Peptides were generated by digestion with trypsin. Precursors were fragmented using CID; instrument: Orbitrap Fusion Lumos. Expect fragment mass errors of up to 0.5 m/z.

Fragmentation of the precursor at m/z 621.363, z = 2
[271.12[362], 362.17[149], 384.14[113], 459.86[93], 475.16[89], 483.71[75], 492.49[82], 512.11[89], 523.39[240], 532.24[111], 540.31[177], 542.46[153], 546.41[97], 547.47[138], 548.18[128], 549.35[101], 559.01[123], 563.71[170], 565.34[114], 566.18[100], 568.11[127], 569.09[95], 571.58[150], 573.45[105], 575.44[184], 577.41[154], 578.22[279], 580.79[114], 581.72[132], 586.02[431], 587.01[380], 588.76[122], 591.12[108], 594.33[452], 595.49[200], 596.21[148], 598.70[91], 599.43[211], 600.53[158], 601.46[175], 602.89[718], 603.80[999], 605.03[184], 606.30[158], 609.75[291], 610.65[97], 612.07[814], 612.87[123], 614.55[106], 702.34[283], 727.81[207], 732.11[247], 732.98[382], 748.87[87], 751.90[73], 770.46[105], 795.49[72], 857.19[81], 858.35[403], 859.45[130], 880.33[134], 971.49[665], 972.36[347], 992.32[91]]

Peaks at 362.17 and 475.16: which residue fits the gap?
Between the peaks lies a gap of 112.99, matching leucine or isoleucine (L/I), for which the residue mass is 113.08.

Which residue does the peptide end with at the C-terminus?
The residue is lysine (K).

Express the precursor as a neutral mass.
Evaluating 2 × (m/z − 1.00728) gives 1240.711 Da.

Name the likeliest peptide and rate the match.
NGVIGVVQLTNK
Match confidence: 0.99

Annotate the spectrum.
271.12  b3+
362.17  y3+
384.14  b4+
475.16  y4+
540.31  b6+
612.07  p-H2O++
702.34  y6+
858.35  y8+
859.45  y8+ iso1
880.33  b9+
971.49  y9+
972.36  y9+ iso1

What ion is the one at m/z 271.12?
Identity of m/z 271.12: b3+ - the first 3 residues (NGV), charge 1+.

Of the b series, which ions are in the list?
b3, b4, b6 and b9.

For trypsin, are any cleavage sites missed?
There are none.

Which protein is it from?
Phosphodiesterase (PIBRA_LOCUS13541, A0A9P0TXF5, Pieris brassicae), residues 367 to 378 (other genes whose proteins hold it: 1).